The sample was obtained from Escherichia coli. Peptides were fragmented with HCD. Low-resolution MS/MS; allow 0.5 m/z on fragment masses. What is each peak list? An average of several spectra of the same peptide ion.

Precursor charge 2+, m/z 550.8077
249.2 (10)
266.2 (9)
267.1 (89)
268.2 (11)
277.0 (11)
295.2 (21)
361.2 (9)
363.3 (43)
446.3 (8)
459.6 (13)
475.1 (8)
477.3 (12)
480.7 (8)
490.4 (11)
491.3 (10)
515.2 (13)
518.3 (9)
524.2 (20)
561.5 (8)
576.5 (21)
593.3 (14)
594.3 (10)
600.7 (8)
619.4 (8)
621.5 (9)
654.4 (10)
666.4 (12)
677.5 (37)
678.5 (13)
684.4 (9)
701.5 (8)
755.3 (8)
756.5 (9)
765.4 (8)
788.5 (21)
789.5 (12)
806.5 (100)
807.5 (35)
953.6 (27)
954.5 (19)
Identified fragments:
266.2 y2 +L(+6)K
363.3 y3 +P
576.5 y5 +VN
677.5 y6 +T
806.5 y7 +E
953.6 y8 +F
295.2 b2 +FF
249.2 y2-17
788.5 y7-18
267.1 a2
477.3 y4 or y8(2+)
678.5 y6+i
807.5 y7+i
Top hit: FFETVNPL(+6)K
Probability: 99%
Modified residues: a heavy SILAC label on L8; Matched intensity: 61%; Protein match: D-alanyl-D-alanine carboxypeptidase DacA (dacA, P0AEB2); Species: Escherichia coli; Order taken from the database: V5-N6, L8-K9